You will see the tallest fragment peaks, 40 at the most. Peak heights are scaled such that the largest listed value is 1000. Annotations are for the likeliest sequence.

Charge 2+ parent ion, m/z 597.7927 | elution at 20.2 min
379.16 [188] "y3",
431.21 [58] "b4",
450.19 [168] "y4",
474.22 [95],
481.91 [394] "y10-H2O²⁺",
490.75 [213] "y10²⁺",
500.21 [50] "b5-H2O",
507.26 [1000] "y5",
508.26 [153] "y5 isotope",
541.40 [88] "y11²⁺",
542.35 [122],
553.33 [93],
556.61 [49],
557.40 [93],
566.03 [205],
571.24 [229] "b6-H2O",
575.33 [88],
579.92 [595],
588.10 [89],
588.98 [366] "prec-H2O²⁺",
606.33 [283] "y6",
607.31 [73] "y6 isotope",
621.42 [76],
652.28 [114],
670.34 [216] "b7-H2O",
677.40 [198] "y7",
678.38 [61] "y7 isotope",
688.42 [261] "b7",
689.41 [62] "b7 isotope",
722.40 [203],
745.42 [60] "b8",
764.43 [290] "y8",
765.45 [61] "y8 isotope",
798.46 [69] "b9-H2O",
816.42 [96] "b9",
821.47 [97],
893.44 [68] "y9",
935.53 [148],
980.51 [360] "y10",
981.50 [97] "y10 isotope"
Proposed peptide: ITSESAVGAGM(ox)R (confidence 99%)
Calculated mass: 1193.5710 Da
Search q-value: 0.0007

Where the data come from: Digestion: trypsin. Fragmentation by CID; spectra measured on LTQ Orbitrap Velos. Fragment masses are of low resolution, good to about 0.5 m/z.